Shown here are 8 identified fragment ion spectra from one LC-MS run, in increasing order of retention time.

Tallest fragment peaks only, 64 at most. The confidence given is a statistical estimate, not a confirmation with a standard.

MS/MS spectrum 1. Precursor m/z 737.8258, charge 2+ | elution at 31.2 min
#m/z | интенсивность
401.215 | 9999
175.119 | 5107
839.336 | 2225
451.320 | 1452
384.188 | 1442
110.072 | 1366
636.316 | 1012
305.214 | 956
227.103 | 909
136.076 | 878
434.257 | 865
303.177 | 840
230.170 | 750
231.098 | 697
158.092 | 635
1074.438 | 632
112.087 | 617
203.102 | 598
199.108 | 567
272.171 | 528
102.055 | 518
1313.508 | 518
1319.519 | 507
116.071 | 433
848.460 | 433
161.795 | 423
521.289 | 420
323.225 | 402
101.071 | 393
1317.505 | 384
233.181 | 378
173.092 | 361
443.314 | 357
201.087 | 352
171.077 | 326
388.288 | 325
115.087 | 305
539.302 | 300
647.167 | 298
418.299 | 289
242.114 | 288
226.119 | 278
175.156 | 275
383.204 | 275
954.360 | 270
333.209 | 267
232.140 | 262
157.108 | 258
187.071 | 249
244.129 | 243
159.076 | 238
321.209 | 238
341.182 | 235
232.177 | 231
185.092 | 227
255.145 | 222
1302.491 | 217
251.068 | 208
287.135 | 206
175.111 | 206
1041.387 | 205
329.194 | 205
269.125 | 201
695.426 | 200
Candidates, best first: {"(tmtpro)-ESN(deam)C(cam)YDPER": 0.98}
Modified residues: a TMTpro tag on the N-terminus, deamidation on N3 and carbamidomethylation on C4 | Source protein: Clathrin heavy chain 1 (CLTC, Q00610) | Residues: 750-758 | Species: Homo sapiens | Residues the ladder does not order: C4-D6, P7-E8
Assigned peaks: imm E = 102.055, imm R-NH3 = 112.087, imm Y = 136.076, y1-H2O = 157.108, y1-NH3 = 158.092, y1 = 175.119, internal PE-CO = 199.108, internal PE = 227.103, y2-NH3 = 287.135, cleaved tag = 305.214, y3-H2O = 383.204, y3-NH3 = 384.188, y3 = 401.215, b1 = 434.257, b2 = 521.289, b3 = 636.316, y6 = 839.336, y7 = 954.360, y8 = 1041.387, b6 = 1074.438

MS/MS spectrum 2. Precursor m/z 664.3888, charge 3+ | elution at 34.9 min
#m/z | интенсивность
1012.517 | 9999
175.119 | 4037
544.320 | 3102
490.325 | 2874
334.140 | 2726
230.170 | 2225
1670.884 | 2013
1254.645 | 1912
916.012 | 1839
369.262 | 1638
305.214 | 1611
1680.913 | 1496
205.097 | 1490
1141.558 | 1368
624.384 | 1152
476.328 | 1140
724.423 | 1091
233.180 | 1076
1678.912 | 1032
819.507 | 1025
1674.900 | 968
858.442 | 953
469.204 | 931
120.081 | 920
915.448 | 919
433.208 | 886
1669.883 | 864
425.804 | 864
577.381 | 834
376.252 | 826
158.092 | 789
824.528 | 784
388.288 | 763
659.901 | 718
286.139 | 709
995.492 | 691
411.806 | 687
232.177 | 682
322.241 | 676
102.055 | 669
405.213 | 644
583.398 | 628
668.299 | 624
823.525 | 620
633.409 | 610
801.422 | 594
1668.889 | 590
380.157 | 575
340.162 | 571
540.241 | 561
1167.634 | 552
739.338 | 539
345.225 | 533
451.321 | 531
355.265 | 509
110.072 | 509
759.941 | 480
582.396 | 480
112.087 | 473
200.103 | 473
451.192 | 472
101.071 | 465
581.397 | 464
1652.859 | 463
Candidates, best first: {"(tmtpro)-K(tmtpro)LEPGGGAEAQAVR": 0.99}
Modified residues: a TMTpro tag on the N-terminus and a TMTpro tag on K1 | Source protein: Filamin-C (FLNC, Q14315) | Residues: 1014-1027 | Species: Homo sapiens | Residues the ladder does not order: P4-G5, A12-V13
Assigned peaks: imm Q = 101.071, imm E = 102.055, imm R-NH3 = 112.087, y1-NH3 = 158.092, y1 = 175.119, internal AQ = 200.103, cleaved tag = 305.214, internal PGGGA = 340.162, y3 = 345.225, b1 2+ = 369.262, b2 2+ = 425.804, internal PGGGAE = 469.204, b3 2+ = 490.325, y5 = 544.320, b7 2+ = 624.384, b8 2+ = 659.901, b9 2+ = 724.423, b10 2+ = 759.941, y8 = 801.422, y9 = 858.442, y11-NH3 = 995.492, y11 = 1012.517, y12 = 1141.558, y13 = 1254.645

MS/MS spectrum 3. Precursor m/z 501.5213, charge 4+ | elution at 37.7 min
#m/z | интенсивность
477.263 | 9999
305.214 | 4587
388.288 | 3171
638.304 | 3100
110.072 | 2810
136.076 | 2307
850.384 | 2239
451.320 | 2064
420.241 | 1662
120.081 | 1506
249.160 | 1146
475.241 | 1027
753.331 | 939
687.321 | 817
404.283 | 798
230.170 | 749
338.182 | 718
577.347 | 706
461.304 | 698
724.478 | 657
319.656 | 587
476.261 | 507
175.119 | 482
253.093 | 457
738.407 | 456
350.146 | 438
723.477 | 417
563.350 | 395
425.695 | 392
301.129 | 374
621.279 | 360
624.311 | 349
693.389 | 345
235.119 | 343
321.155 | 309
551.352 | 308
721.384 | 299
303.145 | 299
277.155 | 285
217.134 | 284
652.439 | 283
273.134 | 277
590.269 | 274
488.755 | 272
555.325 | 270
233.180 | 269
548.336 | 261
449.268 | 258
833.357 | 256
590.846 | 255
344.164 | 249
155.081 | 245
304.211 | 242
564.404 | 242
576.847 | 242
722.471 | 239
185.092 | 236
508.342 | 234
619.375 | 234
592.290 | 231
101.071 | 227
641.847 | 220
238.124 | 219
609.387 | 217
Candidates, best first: {"(tmtpro)-DGPFK(tmtpro)PDHYRY": 0.98}
Modified residues: a TMTpro tag on the N-terminus and a TMTpro tag on K5 | Source protein: Adenosylhomocysteinase (AHCY, P23526) | Residues: 422-432 | Species: Homo sapiens | Residues the ladder does not order: P3-F4, H8-Y9, R10-Y11
Assigned peaks: imm H = 110.072, imm F = 120.081, imm Y = 136.076, internal GP = 155.081, internal DH = 253.093, internal HY-CO = 273.134, internal HY = 301.129, cleaved tag = 305.214, y4 2+ = 319.656, y2-NH3 = 321.155, y2 = 338.182, internal PDH = 350.146, b1 = 420.241, y6 2+ = 425.695, a2 = 449.268, b2 = 477.263, b5 2+ = 577.347, y4-NH3 = 621.279, y4 = 638.304, y7 2+ = 641.847, a4 = 693.389, b4 = 721.384, y5 = 753.331, y6-NH3 = 833.357, y6 = 850.384

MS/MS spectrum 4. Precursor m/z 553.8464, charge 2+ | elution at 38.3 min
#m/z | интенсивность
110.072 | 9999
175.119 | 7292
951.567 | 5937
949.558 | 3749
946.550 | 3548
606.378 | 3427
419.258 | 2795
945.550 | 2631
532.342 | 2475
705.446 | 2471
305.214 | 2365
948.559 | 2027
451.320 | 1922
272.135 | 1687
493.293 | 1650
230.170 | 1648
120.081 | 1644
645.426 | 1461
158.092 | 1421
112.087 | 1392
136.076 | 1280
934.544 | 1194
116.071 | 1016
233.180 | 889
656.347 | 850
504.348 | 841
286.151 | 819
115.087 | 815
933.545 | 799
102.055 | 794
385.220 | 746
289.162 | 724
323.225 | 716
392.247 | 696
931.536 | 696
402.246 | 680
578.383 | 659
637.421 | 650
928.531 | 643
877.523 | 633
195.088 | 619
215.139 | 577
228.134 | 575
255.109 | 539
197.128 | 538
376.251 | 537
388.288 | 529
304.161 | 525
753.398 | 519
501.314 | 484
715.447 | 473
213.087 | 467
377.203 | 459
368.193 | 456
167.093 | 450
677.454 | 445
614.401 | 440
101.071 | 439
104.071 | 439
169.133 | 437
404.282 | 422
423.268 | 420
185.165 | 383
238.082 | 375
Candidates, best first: {"(tmtpro)-STLVLNR": 0.99}
Modified residues: a TMTpro tag on the N-terminus | Source protein: 60 kDa heat shock protein, mitochondrial (HSPD1, P10809) | Residues: 284-290 | Species: Homo sapiens | Residues the ladder does not order: none
Assigned peaks: imm R-NH3 = 112.087, y1-NH3 = 158.092, y1 = 175.119, y2-NH3 = 272.135, y2 = 289.162, cleaved tag = 305.214, y3-NH3 = 385.220, b1 = 392.247, y3 = 402.246, b2 = 493.293, y4 = 501.314, a3 = 578.383, b3 = 606.378, y5 = 614.401, a4 = 677.454, b4 = 705.446, y6 = 715.447

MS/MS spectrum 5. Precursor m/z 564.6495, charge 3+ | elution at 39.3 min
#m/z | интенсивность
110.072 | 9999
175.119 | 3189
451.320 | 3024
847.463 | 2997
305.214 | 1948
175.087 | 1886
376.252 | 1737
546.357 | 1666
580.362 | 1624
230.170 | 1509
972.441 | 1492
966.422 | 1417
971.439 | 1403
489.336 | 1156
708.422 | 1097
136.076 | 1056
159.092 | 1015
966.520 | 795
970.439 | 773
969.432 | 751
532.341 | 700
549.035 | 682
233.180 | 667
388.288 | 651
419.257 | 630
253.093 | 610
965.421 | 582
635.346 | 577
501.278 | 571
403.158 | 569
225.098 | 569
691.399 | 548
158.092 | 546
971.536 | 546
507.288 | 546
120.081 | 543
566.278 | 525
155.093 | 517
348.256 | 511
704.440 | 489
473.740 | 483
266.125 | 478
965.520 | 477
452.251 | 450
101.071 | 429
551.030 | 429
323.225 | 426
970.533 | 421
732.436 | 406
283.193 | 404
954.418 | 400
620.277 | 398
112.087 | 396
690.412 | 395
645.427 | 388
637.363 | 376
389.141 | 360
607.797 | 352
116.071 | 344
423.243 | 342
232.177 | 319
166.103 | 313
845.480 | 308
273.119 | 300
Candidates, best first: {"(tmtpro)-ALGWDHQEK(tmtpro)": 0.99}
Modified residues: a TMTpro tag on the N-terminus and a TMTpro tag on K9 | Source protein: Src substrate cortactin (CTTN, Q14247) | Residues: 247-255 | Species: Homo sapiens | Residues the ladder does not order: none
Assigned peaks: imm Q = 101.071, imm H = 110.072, imm W = 159.092, internal DH-CO = 225.098, internal DH = 253.093, internal HQ = 266.125, cleaved tag = 305.214, a1 = 348.256, b1 = 376.252, y4 2+ = 423.243, y1 = 451.320, b2 = 489.336, b3 = 546.357, y2 = 580.362, y3-H2O = 690.412, y3-NH3 = 691.399, a4 = 704.440, y3 = 708.422, b4 = 732.436, y4 = 845.480, b5 = 847.463, b6-H2O = 966.520

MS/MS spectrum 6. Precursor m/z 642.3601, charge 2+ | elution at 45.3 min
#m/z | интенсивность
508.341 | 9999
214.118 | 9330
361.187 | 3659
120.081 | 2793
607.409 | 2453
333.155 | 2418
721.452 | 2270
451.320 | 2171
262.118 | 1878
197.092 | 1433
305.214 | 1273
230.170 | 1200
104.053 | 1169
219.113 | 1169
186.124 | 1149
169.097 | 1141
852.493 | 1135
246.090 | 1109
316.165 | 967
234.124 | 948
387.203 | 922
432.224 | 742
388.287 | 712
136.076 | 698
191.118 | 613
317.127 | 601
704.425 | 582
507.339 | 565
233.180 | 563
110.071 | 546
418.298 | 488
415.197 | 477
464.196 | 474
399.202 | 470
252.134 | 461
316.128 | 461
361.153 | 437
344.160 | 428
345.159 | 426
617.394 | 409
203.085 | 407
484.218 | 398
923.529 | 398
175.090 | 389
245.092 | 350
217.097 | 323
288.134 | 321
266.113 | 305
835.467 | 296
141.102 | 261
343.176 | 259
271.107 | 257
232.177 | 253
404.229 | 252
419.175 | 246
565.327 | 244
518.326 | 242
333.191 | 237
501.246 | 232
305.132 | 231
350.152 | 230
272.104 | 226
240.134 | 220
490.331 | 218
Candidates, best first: {"VNFAMNVGK(tmtpro)": 0.99}
Modified residues: a TMTpro tag on K9 | Source protein: Pyruvate kinase PKM (PKM, P14618) | Residues: 490-498 | Species: Homo sapiens | Residues the ladder does not order: V1-N2
Assigned peaks: imm M = 104.053, imm F = 120.081, internal AM-CO = 175.090, a2 = 186.124, internal FA-CO = 191.118, b2-NH3 = 197.092, internal AM = 203.085, b2 = 214.118, internal FA = 219.113, internal NF-CO = 234.124, internal MN = 246.090, internal NF = 262.118, cleaved tag = 305.214, internal AMN = 317.127, internal NFA = 333.155, a3 = 333.191, b3-H2O = 343.176, b3-NH3 = 344.160, internal MNV = 345.159, internal FAM = 350.152, b3 = 361.187, a4 = 404.229, b4-NH3 = 415.197, b4 = 432.224, y1 = 451.320, internal NFAM = 464.196, y2-H2O = 490.331, y2 = 508.341, y3 = 607.409, y4-NH3 = 704.425, y4 = 721.452, y5-NH3 = 835.467, y5 = 852.493, y6 = 923.529

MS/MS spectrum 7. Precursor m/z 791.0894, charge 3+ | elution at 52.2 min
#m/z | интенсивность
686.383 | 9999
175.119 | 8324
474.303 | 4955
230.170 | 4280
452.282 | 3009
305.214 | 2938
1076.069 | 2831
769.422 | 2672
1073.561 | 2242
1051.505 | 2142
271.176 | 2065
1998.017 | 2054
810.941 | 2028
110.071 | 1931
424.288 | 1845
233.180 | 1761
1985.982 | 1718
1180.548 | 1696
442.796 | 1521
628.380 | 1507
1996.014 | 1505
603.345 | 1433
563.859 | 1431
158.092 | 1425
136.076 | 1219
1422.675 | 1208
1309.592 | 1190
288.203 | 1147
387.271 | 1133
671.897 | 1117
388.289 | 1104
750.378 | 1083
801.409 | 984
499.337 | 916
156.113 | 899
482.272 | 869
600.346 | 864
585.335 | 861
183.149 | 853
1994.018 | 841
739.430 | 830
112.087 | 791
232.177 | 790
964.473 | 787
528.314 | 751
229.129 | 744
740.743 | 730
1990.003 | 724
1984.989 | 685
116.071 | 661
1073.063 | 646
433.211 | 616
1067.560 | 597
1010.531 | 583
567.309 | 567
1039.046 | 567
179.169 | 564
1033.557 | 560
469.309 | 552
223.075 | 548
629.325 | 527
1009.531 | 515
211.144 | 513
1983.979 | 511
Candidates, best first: {"(tmtpro)-FK(tmtpro)LEESYDM(ox)ESVLR at M+1": 0.99}
Modified residues: a TMTpro tag on the N-terminus, a TMTpro tag on K2 and oxidation on M9 | Source protein: Serpin B6 (SERPINB6, P35237) | Residues: 274-287 | Species: Homo sapiens | Residues the ladder does not order: none
Assigned peaks: imm R-NH3 = 112.087, imm Y = 136.076, y1-NH3 = 158.092, y1 = 175.119, y2-NH3 = 271.176, y2 = 288.203, cleaved tag = 305.214, y3 = 387.271, a1 = 424.288, y7 2+ = 433.211, b2 2+ = 442.796, b1 = 452.282, y4 = 474.303, b3 2+ = 499.337, b4 2+ = 563.859, y5-H2O = 585.335, y5 = 603.345, b5 2+ = 628.380, b6 2+ = 671.897, y6-CH4SO = 686.383, y6 = 750.378, precursor-CH4SO 3+ = 769.422, y7-CH4SO = 801.409, b8 2+ = 810.941, y8-CH4SO = 964.473, y9-CH4SO = 1051.505, y10-CH4SO = 1180.548, y11-CH4SO = 1309.592, y12-CH4SO = 1422.675, b11 = 1983.979, b11 isotope = 1984.989

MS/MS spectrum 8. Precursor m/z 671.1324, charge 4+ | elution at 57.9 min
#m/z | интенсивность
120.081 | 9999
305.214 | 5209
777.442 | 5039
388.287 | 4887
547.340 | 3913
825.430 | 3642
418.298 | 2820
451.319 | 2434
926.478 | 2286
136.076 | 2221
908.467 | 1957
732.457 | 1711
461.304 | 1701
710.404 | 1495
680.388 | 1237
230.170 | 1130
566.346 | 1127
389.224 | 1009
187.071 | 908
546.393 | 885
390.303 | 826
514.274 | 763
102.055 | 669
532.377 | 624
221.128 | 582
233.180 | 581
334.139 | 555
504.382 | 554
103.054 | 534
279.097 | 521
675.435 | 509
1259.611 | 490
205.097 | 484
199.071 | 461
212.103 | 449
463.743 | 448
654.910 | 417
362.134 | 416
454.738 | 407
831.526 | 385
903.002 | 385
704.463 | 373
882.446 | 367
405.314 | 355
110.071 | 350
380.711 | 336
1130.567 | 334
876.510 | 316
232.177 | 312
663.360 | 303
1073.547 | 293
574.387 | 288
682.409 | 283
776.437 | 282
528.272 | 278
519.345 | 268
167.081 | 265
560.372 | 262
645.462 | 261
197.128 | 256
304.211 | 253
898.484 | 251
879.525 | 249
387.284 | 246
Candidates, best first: {"(tmtpro)-IEYDTFGELK(tmtpro)VPNDK(tmtpro) at M+1": 0.99}
Modified residues: a TMTpro tag on the N-terminus, a TMTpro tag on K10 and a TMTpro tag on K15 | Source protein: Fumarate hydratase, mitochondrial (FH, P07954) | Residues: 52-66 | Species: Homo sapiens | Residues the ladder does not order: none
Assigned peaks: imm E = 102.055, imm F = 120.081, imm Y = 136.076, internal GE = 187.071, internal VP = 197.128, internal FG = 205.097, internal PN = 212.103, internal YD = 279.097, cleaved tag = 305.214, internal FGE = 334.139, y4-NH3 2+ = 380.711, y4 2+ = 389.224, a1 = 390.303, b1 = 418.298, y1 = 451.319, internal K(tmtpro)V-CO = 504.382, a2 = 519.345, internal K(tmtpro)V = 532.377, internal LK(tmtpro) = 546.393, b2 = 547.340, y2 = 566.346, internal LK(tmtpro)V = 645.462, y6 2+ = 654.910, y3-NH3 = 663.360, internal ELK(tmtpro) = 675.435, y3 = 680.388, a3 = 682.409, b3 = 710.404, internal GELK(tmtpro) = 732.457, y4 = 777.442, b4 = 825.430, y5 = 876.510, a5 = 898.484, b10 2+ = 903.002, b5-H2O = 908.467, b5 = 926.478, b6 = 1073.547, b7 = 1130.567, b8 = 1259.611

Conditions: The sample under study is from Homo sapiens. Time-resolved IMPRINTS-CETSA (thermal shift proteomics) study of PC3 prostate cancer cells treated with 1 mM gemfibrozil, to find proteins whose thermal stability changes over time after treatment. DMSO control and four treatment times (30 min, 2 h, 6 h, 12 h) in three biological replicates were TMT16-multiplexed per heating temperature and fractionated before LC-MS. Sample details: strain: PC3; fraction: 12. The peptides result from digestion with trypsin. Spectra from Q Exactive, fragmentation method HCD.